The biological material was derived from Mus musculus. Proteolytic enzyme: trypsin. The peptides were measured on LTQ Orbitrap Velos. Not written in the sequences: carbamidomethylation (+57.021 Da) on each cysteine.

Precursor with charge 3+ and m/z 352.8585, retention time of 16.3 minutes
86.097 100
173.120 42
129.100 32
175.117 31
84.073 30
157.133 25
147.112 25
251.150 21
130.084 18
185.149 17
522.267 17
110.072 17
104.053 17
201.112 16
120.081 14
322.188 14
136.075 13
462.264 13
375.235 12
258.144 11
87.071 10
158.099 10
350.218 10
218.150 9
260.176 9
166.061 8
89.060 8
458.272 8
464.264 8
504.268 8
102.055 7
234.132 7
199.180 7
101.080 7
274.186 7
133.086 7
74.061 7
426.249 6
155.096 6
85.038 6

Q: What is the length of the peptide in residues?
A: It contains 9 residues.

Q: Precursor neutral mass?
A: 1055.554 Da = 3 × (m/z − 1.00728).

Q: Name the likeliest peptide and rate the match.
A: IHVNMSTVR 0.99

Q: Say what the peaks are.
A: imm T (74.061) | imm L/I (86.097) | imm M (104.053) | imm H (110.072) | y1 (175.117) | b2 (251.150) | y2 (274.186) | b3 (350.218) | y3 (375.235) | y4 (462.264) | b4 (464.264)

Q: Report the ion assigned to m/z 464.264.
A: What appears at m/z 464.264 is b4, namely the first 4 residues (IHVN), charge 1+.

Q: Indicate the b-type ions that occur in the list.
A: b2, b3 and b4.

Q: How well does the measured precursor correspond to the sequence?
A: Error in ppm: -0.9 (calculated m/z 352.8588).